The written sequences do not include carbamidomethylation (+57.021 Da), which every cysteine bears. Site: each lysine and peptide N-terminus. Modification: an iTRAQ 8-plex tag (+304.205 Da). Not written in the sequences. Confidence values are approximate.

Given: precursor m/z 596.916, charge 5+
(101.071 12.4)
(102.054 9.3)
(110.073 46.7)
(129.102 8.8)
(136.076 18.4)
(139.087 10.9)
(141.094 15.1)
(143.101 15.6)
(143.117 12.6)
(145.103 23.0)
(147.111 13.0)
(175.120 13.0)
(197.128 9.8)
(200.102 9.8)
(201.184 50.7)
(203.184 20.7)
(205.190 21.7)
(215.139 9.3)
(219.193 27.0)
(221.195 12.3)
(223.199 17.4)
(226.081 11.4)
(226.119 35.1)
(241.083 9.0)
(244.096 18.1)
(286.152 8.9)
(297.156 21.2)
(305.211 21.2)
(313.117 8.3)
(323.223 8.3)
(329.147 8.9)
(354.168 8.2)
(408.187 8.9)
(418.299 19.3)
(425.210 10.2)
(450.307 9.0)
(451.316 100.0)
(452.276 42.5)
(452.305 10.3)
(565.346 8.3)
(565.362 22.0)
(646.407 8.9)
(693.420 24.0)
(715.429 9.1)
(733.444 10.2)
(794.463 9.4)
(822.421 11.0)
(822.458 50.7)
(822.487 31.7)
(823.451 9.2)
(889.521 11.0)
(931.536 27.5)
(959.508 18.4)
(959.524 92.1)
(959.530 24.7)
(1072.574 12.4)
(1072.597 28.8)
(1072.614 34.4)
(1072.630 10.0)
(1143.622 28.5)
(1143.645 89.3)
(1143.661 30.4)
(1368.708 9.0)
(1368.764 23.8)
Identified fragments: 451.316 = y1 +K, 452.276 = b1 +F, 565.362 = b2 +L, 693.420 = b3 +Q, 822.458 = b4 +E, 959.524 = b5 +H, 1072.614 = b6 +L, 1143.645 = b7 +A, 1368.764 = b9 +PQ, 823.451 = y4-H2O, 794.463 = a4, 297.156 = int(APQ), 329.147 = int(AQE), 425.210 = int(PQAQ), 101.071 = immonium Q, 102.054 = immonium E, 110.073 = immonium H, 305.211 = whole tag
Proposed sequence: FLQEHLAPQAQEIDQSNEFK
Confidence: strong
Could also be: n/a
Modifications: only the fixed ones
Theoretical neutral mass: 2979.5552 Da
Share of listed intensity explained: 46%
Bonds covered: 9 of 19
Protein's organism: Felis catus
Precursor neutral mass: 2979.544 Da

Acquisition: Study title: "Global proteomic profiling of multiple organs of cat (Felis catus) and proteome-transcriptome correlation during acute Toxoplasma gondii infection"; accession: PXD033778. Taxonomy: Felis catus. Conditions of this sample: time: 7 days post-infection. The enzyme used for digestion was trypsin. Measured on TripleTOF 5600.